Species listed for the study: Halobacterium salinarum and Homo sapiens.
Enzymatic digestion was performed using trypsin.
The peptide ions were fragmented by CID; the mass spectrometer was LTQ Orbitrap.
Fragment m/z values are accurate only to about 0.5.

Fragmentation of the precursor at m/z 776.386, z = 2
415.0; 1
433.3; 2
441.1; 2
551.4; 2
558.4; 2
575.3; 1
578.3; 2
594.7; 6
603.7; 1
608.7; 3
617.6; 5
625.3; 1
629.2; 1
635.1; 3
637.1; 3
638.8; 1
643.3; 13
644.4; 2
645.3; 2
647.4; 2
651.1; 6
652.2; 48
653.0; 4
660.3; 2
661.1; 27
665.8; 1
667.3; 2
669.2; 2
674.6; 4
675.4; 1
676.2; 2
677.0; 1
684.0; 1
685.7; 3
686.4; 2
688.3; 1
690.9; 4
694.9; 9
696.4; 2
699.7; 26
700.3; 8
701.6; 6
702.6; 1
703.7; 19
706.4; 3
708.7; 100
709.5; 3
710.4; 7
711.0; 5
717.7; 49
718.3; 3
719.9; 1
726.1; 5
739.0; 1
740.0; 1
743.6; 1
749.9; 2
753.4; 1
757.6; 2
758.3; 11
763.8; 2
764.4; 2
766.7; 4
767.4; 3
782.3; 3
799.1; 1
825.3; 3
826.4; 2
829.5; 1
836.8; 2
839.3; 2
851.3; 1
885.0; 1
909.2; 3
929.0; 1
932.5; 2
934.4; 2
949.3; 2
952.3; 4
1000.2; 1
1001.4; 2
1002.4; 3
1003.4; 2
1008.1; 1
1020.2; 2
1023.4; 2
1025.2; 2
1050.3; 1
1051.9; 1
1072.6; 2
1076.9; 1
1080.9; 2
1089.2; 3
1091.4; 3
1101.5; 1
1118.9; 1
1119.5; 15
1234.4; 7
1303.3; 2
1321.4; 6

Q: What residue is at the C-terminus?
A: Valine (V).

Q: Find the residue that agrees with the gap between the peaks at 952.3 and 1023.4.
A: They sit 71.1 apart, and that matches alanine (A) (residue mass 71.0).

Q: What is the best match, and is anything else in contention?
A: TLAENAGHDPIDSLV [secure, 99%]

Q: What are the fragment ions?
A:
- y6, 643.3
- y6 M+1, 644.4
- b13-H2O++, 652.2
- b13++, 661.1
- y13++, 669.2
- b14-H2O++, 708.7
- b14++, 717.7
- y7, 758.3
- p-H2O++, 767.4
- b9, 909.2
- y9, 952.3
- y10, 1023.4
- a11, 1091.4
- b11, 1119.5
- b12, 1234.4
- b13, 1321.4